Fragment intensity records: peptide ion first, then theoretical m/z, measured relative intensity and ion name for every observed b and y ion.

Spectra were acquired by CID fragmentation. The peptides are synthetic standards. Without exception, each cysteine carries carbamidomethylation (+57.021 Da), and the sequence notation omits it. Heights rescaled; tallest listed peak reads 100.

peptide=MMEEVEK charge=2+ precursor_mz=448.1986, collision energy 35
- (147.113, 1) [y1]
- (263.088, 20) [b2]
- (276.155, 2) [y2]
- (317.158, 1) [y5++]
- (375.224, 2) [y3]
- (382.678, 2) [y6++]
- (392.131, 3) [b3]
- (504.266, 7) [y4]
- (521.173, 2) [b4]
- (620.242, 1) [b5]
- (633.309, 100) [y5]
- (749.284, 3) [b6]
- (764.349, 60) [y6]

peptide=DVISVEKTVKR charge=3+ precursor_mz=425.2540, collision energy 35
- (152.111, 1) [y2++]
- (175.119, 1) [y1]
- (215.103, 8) [b2]
- (252.169, 1) [y4++]
- (303.214, 1) [y2]
- (316.216, 2) [y5++]
- (328.187, 1) [b3]
- (380.737, 2) [y6++]
- (386.216, 1) [b7++]
- (402.282, 1) [y3]
- (415.219, 1) [b4]
- (430.272, 1) [y7++]
- (436.740, 1) [b8++]
- (473.788, 25) [y8++]
- (486.274, 1) [b9++]
- (503.330, 1) [y4]
- (514.287, 1) [b5]
- (530.330, 100) [y9++]
- (550.322, 1) [b10++]
- (579.864, 1) [y10++]
- (631.425, 1) [y5]
- (643.330, 1) [b6]
- (760.468, 1) [y6]
- (771.425, 1) [b7]
- (859.536, 1) [y7]
- (872.472, 1) [b8]

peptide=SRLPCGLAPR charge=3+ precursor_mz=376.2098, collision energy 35
- (172.108, 3) [y3++]
- (175.119, 11) [y1]
- (179.116, 1) [b3++]
- (227.642, 4) [b4++]
- (228.650, 12) [y4++]
- (244.140, 3) [b2]
- (257.161, 8) [y5++]
- (272.172, 37) [y2]
- (307.658, 57) [b5++]
- (336.168, 32) [b6++]
- (337.176, 5) [y6++]
- (343.209, 73) [y3]
- (357.224, 30) [b3]
- (385.703, 35) [y7++]
- (392.710, 100) [b7++]
- (428.229, 33) [b8++]
- (442.245, 10) [y8++]
- (454.277, 3) [b4]
- (456.293, 18) [y4]
- (476.755, 7) [b9++]
- (513.314, 74) [y5]
- (520.295, 3) [y9++]
- (614.308, 8) [b5]
- (671.329, 9) [b6]
- (673.345, 2) [y6]
- (770.398, 1) [y7]
- (784.413, 1) [b7]
- (855.451, 1) [b8]

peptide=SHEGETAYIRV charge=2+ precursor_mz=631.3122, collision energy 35
- (225.098, 52) [b2]
- (274.187, 8) [y2]
- (311.190, 1) [y5++]
- (354.141, 35) [b3]
- (356.648, 1) [b7++]
- (387.271, 8) [y3]
- (411.162, 4) [b4]
- (438.180, 1) [b8++]
- (519.267, 1) [y9++]
- (540.205, 18) [b5]
- (550.335, 18) [y4]
- (572.773, 50) [b10++]
- (587.796, 29) [y10++]
- (621.372, 16) [y5]
- (641.253, 3) [b6]
- (712.290, 10) [b7]
- (722.420, 32) [y6]
- (851.462, 9) [y7]
- (875.353, 8) [b8]
- (908.484, 76) [y8]
- (988.437, 11) [b9]
- (1037.526, 100) [y9]
- (1144.538, 1) [b10]
- (1174.585, 1) [y10]

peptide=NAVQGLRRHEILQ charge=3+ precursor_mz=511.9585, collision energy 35
- (147.076, 2) [y1]
- (186.087, 6) [b2]
- (260.160, 3) [y2]
- (285.156, 7) [b3]
- (370.214, 1) [b7++]
- (373.245, 4) [y3]
- (398.227, 1) [y6++]
- (413.214, 1) [b4]
- (448.265, 2) [b8++]
- (470.236, 1) [b5]
- (476.278, 1) [y7++]
- (502.287, 15) [y4]
- (516.794, 1) [b9++]
- (532.820, 1) [y8++]
- (561.331, 7) [y9++]
- (581.315, 15) [b10++]
- (583.320, 1) [b6]
- (625.360, 44) [y10++]
- (637.857, 35) [b11++]
- (674.894, 100) [y11++]
- (694.399, 97) [b12++]
- (710.413, 12) [y12++]
- (739.421, 1) [b7]
- (795.447, 1) [y6]
- (895.522, 1) [b8]
- (951.548, 1) [y7]
- (1064.632, 1) [y8]

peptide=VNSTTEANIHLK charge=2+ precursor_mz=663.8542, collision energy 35
- (214.119, 19) [b2]
- (260.197, 17) [y2]
- (301.151, 13) [b3]
- (348.214, 2) [y6++]
- (397.256, 43) [y3]
- (402.198, 3) [b4]
- (463.259, 9) [y8++]
- (503.246, 3) [b5]
- (510.340, 26) [y4]
- (513.783, 12) [y9++]
- (534.259, 3) [b10++]
- (590.801, 4) [b11++]
- (614.320, 49) [y11++]
- (624.383, 54) [y5]
- (632.289, 17) [b6]
- (695.420, 82) [y6]
- (703.326, 4) [b7]
- (817.369, 5) [b8]
- (824.462, 81) [y7]
- (925.510, 100) [y8]
- (930.453, 18) [b9]
- (1026.558, 47) [y9]
- (1067.512, 28) [b10]
- (1113.590, 78) [y10]
- (1180.596, 26) [b11]
- (1227.633, 2) [y11]

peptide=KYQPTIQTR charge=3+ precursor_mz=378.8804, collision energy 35
- (175.119, 7) [y1]
- (202.616, 7) [y3++]
- (210.616, 1) [b3++]
- (259.142, 10) [b4++]
- (259.158, 10) [y4++]
- (276.167, 17) [y2]
- (292.166, 7) [b2]
- (309.666, 69) [b5++]
- (309.682, 69) [y5++]
- (358.208, 40) [y6++]
- (366.208, 15) [b6++]
- (404.225, 100) [y3]
- (420.224, 25) [b3]
- (422.238, 3) [y7++]
- (430.237, 15) [b7++]
- (480.761, 2) [b8++]
- (503.769, 12) [y8++]
- (517.277, 53) [b4]
- (517.309, 53) [y4]
- (618.325, 18) [b5]
- (618.357, 18) [y5]
- (715.410, 1) [y6]
- (731.409, 6) [b6]
- (859.467, 1) [b7]

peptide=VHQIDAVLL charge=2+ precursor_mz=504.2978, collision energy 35
- (237.135, 1) [b2]
- (245.186, 22) [y2]
- (297.156, 1) [b5++]
- (332.674, 1) [b6++]
- (344.254, 2) [y3]
- (365.193, 1) [b3]
- (382.208, 12) [b7++]
- (415.292, 1) [y4]
- (438.751, 100) [b8++]
- (454.764, 1) [y8++]
- (478.277, 2) [b4]
- (530.318, 1) [y5]
- (593.304, 1) [b5]
- (643.403, 1) [y6]
- (664.341, 4) [b6]
- (763.410, 60) [b7]
- (771.461, 1) [y7]
- (876.494, 19) [b8]
- (908.520, 1) [y8]

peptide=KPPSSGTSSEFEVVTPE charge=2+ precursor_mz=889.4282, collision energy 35
- (323.208, 1) [b3]
- (346.161, 20) [y3]
- (410.240, 1) [b4]
- (415.206, 1) [b9++]
- (445.229, 2) [y4]
- (497.272, 1) [b5]
- (544.298, 2) [y5]
- (553.262, 2) [b11++]
- (554.293, 1) [b6]
- (617.783, 2) [b12++]
- (655.341, 2) [b7]
- (667.317, 4) [b13++]
- (673.340, 2) [y6]
- (716.851, 8) [b14++]
- (742.373, 5) [b8]
- (767.375, 42) [b15++]
- (815.902, 14) [b16++]
- (820.409, 1) [y7]
- (829.405, 2) [b9]
- (949.451, 1) [y8]
- (958.448, 3) [b10]
- (1036.483, 1) [y9]
- (1105.516, 4) [b11]
- (1123.515, 1) [y10]
- (1224.563, 1) [y11]
- (1234.559, 10) [b12]
- (1281.584, 1) [y12]
- (1333.627, 21) [b13]
- (1368.617, 1) [y13]
- (1432.695, 52) [b14]
- (1533.743, 100) [b15]
- (1552.701, 1) [y15]
- (1649.754, 1) [y16]

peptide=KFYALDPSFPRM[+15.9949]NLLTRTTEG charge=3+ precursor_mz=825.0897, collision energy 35
- (276.171, 1) [b2]
- (282.143, 1) [y5++]
- (306.130, 1) [y3]
- (312.181, 1) [b5++]
- (389.209, 1) [y7++]
- (407.177, 1) [y4]
- (418.221, 1) [b7++]
- (439.234, 1) [b3]
- (510.271, 2) [b4]
- (535.271, 1) [b9++]
- (563.278, 1) [y5]
- (576.290, 1) [y10++]
- (583.798, 1) [b10++]
- (623.355, 4) [b5]
- (654.340, 1) [y11++]
- (664.326, 1) [y6]
- (702.867, 3) [y12++]
- (735.366, 1) [b12++]
- (738.382, 21) [b6]
- (776.401, 1) [y13++]
- (777.410, 1) [y7]
- (792.387, 2) [b13++]
- (835.435, 1) [b7]
- (868.443, 100) [y15++]
- (890.494, 1) [y8]
- (922.467, 1) [b8]
- (925.957, 10) [y16++]
- (982.499, 8) [y17++]
- (1004.537, 1) [y9]
- (1018.018, 11) [y18++]
- (1069.535, 1) [b9]
- (1084.570, 1) [b18++]
- (1099.549, 27) [y19++]
- (1151.573, 3) [y10]
- (1166.588, 1) [b10]
- (1173.083, 28) [y20++]
- (1199.615, 1) [b20++]
- (1307.674, 1) [y11]
- (1322.689, 1) [b11]
- (1404.726, 1) [y12]
- (1469.725, 1) [b12]

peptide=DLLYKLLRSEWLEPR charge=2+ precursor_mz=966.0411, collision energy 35
- (272.172, 9) [y2]
- (342.202, 3) [b3]
- (401.214, 1) [y3]
- (430.268, 1) [b7++]
- (505.266, 1) [b4]
- (508.319, 1) [b8++]
- (514.298, 2) [y4]
- (536.780, 1) [y8++]
- (593.322, 1) [y9++]
- (616.356, 1) [b10++]
- (633.361, 1) [b5]
- (649.864, 1) [y10++]
- (700.378, 36) [y5]
- (709.396, 1) [b11++]
- (713.912, 3) [y11++]
- (746.445, 5) [b6]
- (765.938, 1) [b12++]
- (795.444, 3) [y12++]
- (829.420, 3) [y6]
- (830.459, 4) [b13++]
- (851.986, 4) [y13++]
- (859.529, 3) [b7]
- (878.985, 1) [b14++]
- (908.528, 100) [y14++]
- (916.452, 15) [y7]
- (1015.630, 6) [b8]
- (1072.553, 2) [y8]
- (1102.662, 2) [b9]
- (1185.637, 2) [y9]
- (1231.704, 27) [b10]
- (1298.722, 1) [y10]
- (1417.784, 3) [b11]
- (1426.817, 1) [y11]
- (1530.868, 6) [b12]
- (1589.880, 1) [y12]
- (1659.911, 62) [b13]
- (1756.963, 1) [b14]

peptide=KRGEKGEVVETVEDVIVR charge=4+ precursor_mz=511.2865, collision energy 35
- (157.761, 1) [b4+++]
- (175.119, 8) [y1]
- (194.139, 1) [y3++]
- (219.466, 1) [b6+++]
- (236.137, 1) [b4++]
- (243.674, 3) [y4++]
- (262.480, 1) [b7+++]
- (274.187, 28) [y2]
- (285.203, 1) [b2]
- (295.503, 1) [b8+++]
- (300.185, 1) [b5++]
- (301.187, 5) [y5++]
- (328.526, 1) [b9+++]
- (328.696, 1) [b6++]
- (342.225, 1) [b3]
- (365.708, 22) [y6++]
- (371.540, 2) [b10+++]
- (387.271, 72) [y3]
- (393.217, 2) [b7++]
- (405.223, 8) [b11+++]
- (415.243, 6) [y7++]
- (438.245, 35) [b12+++]
- (471.267, 1) [b4]
- (486.340, 17) [y4]
- (492.285, 15) [b9++]
- (519.602, 47) [b14+++]
- (530.288, 2) [y9++]
- (552.625, 42) [b15+++]
- (556.807, 9) [b10++]
- (567.640, 3) [y15+++]
- (579.822, 2) [y10++]
- (586.648, 3) [y16+++]
- (599.362, 19) [b5]
- (601.367, 43) [y5]
- (607.330, 42) [b11++]
- (623.342, 20) [b17+++]
- (629.356, 3) [y11++]
- (638.681, 13) [y17+++]
- (656.865, 100) [b12++]
- (693.877, 1) [y12++]
- (721.386, 27) [b13++]
- (722.388, 9) [y13++]
- (730.409, 39) [y6]
- (778.899, 60) [b14++]
- (785.426, 1) [b7]
- (786.436, 1) [y14++]
- (828.434, 18) [b15++]
- (829.478, 5) [y7]
- (879.468, 1) [y16++]
- (884.495, 1) [b8]
- (884.976, 2) [b16++]
- (930.525, 1) [y8]
- (934.510, 1) [b17++]
- (957.518, 1) [y17++]
- (983.563, 1) [b9]
- (1059.568, 1) [y9]
- (1158.636, 1) [y10]
- (1257.705, 1) [y11]

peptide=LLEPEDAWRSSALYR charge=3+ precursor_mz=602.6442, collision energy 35
- (175.119, 1) [y1]
- (227.175, 11) [b2]
- (261.655, 1) [y4++]
- (305.171, 1) [y5++]
- (338.182, 1) [y2]
- (348.687, 1) [y6++]
- (356.218, 7) [b3]
- (426.738, 3) [y7++]
- (451.266, 1) [y3]
- (453.271, 1) [b4]
- (519.778, 3) [y8++]
- (522.303, 2) [y4]
- (555.296, 4) [y9++]
- (555.783, 4) [b9++]
- (582.313, 1) [b5]
- (609.336, 1) [y5]
- (612.810, 1) [y10++]
- (642.815, 1) [b11++]
- (677.331, 1) [y11++]
- (678.333, 1) [b12++]
- (696.367, 1) [y6]
- (697.340, 1) [b6]
- (725.857, 54) [y12++]
- (734.875, 1) [b13++]
- (768.377, 1) [b7]
- (790.379, 100) [y13++]
- (816.407, 1) [b14++]
- (846.921, 6) [y14++]
- (954.457, 1) [b8]
- (1109.585, 1) [y9]
- (1110.558, 1) [b9]
- (1224.612, 1) [y10]
- (1355.659, 1) [b12]